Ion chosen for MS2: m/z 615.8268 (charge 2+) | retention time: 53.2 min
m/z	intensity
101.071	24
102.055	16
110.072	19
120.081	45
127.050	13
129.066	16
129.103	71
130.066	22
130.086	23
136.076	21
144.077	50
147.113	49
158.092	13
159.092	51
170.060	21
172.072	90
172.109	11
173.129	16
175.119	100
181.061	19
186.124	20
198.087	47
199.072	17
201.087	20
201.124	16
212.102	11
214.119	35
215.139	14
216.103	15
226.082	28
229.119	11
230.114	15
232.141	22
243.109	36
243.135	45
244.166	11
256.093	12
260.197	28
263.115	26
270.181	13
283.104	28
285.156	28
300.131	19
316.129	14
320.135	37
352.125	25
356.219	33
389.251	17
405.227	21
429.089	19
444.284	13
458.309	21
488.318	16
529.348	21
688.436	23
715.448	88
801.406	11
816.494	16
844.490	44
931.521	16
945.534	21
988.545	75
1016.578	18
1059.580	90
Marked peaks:
- Imm-Q, 101.071
- Imm-E, 102.055
- AG internal, 129.066
- a1, 144.077
- y1-NH3, 158.092
- b1, 172.072
- y1, 175.119
- EV-CO internal, 201.124
- b2-NH3, 226.082
- EV internal, 229.119
- y2, 232.141
- b2, 243.109
- b3-NH3, 283.104
- b3, 300.131
- y4, 458.309
- y5, 529.348
- y7, 715.448
- y8, 844.490
- y9, 931.521
- y10, 988.545
- y11, 1059.580
ID: (+43.01)-QAGSEVSALLGR - secure, 99%
PTMs: carbamylation on the N-terminus | Source protein: ATP synthase F(1) complex subunit beta, mitochondrial (ATP5F1B, P06576) | Residues: 313-324 | Taxon: Homo sapiens | Precursor neutral mass: 1229.639 Da | Order not shown by the fragments: V6-S7

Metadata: The sample was prepared from Homo sapiens. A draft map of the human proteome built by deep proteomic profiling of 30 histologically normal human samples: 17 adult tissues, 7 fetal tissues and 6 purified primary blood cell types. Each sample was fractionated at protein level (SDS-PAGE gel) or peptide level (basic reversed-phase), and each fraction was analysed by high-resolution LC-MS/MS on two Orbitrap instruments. Sample details: clinical group: histologically normal; time: adult; material: CD4+ T cells; extract: basic reversed-phase peptide fractionation; method: basic reversed-phase fractionation, LTQ Orbitrap Velos; fraction: 07. The peptide ions were fragmented by HCD.